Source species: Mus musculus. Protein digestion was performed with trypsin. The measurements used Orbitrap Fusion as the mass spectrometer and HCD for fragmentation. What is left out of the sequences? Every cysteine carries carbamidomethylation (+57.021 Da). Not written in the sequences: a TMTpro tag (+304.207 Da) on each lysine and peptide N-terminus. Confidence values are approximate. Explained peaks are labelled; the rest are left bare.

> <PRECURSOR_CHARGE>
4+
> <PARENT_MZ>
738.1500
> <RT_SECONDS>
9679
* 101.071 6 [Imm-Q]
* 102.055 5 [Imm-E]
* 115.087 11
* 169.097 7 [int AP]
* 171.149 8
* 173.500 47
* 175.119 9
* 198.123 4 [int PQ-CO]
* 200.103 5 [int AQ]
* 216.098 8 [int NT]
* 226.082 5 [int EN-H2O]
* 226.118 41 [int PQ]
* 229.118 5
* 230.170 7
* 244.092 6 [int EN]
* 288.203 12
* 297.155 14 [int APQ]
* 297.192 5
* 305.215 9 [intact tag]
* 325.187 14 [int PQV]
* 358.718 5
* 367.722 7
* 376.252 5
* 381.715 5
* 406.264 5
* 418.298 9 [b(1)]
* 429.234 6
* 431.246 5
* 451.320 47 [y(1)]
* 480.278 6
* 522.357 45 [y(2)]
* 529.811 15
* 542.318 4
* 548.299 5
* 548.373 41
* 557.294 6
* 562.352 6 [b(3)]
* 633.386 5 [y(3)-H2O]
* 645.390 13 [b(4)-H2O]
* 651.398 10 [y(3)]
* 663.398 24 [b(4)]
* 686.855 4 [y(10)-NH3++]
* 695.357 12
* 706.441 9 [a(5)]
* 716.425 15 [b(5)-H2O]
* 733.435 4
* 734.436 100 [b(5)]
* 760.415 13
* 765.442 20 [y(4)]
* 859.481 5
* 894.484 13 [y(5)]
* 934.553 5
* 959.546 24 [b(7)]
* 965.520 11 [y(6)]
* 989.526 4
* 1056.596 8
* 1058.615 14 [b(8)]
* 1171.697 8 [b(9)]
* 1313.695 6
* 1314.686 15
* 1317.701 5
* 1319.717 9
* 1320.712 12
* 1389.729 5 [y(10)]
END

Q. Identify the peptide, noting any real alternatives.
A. LGSTAPQVLNTSSPAQQAENEAK
Probability: 0.99

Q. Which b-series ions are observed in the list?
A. b1, b3, b4, b5, b7, b8 and b9.

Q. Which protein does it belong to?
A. NSFL1 cofactor p47 (Nsfl1c, Q9CZ44), residues 260 to 282.